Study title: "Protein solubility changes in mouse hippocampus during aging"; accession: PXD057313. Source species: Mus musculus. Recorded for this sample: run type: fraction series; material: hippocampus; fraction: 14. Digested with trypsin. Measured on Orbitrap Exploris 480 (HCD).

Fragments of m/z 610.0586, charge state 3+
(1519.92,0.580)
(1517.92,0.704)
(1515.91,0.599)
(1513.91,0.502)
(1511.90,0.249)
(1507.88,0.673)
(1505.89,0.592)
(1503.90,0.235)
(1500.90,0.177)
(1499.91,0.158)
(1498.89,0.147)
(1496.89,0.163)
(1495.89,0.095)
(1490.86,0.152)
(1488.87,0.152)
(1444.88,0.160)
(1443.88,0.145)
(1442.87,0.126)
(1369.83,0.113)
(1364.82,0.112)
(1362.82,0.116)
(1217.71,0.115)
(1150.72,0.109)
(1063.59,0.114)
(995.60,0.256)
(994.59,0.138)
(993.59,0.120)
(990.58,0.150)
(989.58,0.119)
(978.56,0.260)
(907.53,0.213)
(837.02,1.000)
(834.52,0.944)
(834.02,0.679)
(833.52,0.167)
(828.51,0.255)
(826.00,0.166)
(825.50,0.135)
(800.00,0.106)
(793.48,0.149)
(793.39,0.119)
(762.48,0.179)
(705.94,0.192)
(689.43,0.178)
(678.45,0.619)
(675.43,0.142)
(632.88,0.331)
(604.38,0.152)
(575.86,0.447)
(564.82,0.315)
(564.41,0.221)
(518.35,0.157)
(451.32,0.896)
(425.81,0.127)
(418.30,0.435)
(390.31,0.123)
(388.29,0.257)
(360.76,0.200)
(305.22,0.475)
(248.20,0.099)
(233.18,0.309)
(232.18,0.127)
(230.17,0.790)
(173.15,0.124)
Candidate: [TMTpro]-LK[TMTpro]ANDNLK[TMTpro]
How sure: 0.99
Modified residues: a TMTpro tag on the N-terminus, a TMTpro tag on K2 and a TMTpro tag on K8
Calculated mass: 1827.1400 Da
Precursor mass error: +7.7 ppm
Measured neutral mass: 1827.154 Da
Residues whose order the peaks leave open: none
Peak identities:
(1519.92,0.580) <n/a>
(1517.92,0.704) <n/a>
(1515.91,0.599) <n/a>
(1513.91,0.502) <n/a>
(1511.90,0.249) <n/a>
(1507.88,0.673) <n/a>
(1505.89,0.592) <n/a>
(1503.90,0.235) <n/a>
(1500.90,0.177) <n/a>
(1499.91,0.158) <n/a>
(1498.89,0.147) <n/a>
(1496.89,0.163) <n/a>
(1495.89,0.095) <n/a>
(1490.86,0.152) <n/a>
(1488.87,0.152) <n/a>
(1444.88,0.160) <n/a>
(1443.88,0.145) <n/a>
(1442.87,0.126) <n/a>
(1369.83,0.113) <n/a>
(1364.82,0.112) <n/a>
(1362.82,0.116) <n/a>
(1217.71,0.115) <n/a>
(1150.72,0.109) <b5>
(1063.59,0.114) <n/a>
(995.60,0.256) <n/a>
(994.59,0.138) <n/a>
(993.59,0.120) <n/a>
(990.58,0.150) <n/a>
(989.58,0.119) <n/a>
(978.56,0.260) <y6>
(907.53,0.213) <y5>
(837.02,1.000) <n/a>
(834.52,0.944) <n/a>
(834.02,0.679) <n/a>
(833.52,0.167) <n/a>
(828.51,0.255) <n/a>
(826.00,0.166) <n/a>
(825.50,0.135) <n/a>
(800.00,0.106) <n/a>
(793.48,0.149) <y4>
(793.39,0.119) <n/a>
(762.48,0.179) <n/a>
(705.94,0.192) <y7++>
(689.43,0.178) <b7++>
(678.45,0.619) <y3>
(675.43,0.142) <n/a>
(632.88,0.331) <b6++>
(604.38,0.152) <p-NH3+++>
(575.86,0.447) <b5++>
(564.82,0.315) <n/a>
(564.41,0.221) <y2>
(518.35,0.157) <b4++>
(451.32,0.896) <y1>
(425.81,0.127) <b2++>
(418.30,0.435) <b1>
(390.31,0.123) <a1>
(388.29,0.257) <n/a>
(360.76,0.200) <n/a>
(305.22,0.475) <tag ion>
(248.20,0.099) <n/a>
(233.18,0.309) <n/a>
(232.18,0.127) <n/a>
(230.17,0.790) <n/a>
(173.15,0.124) <n/a>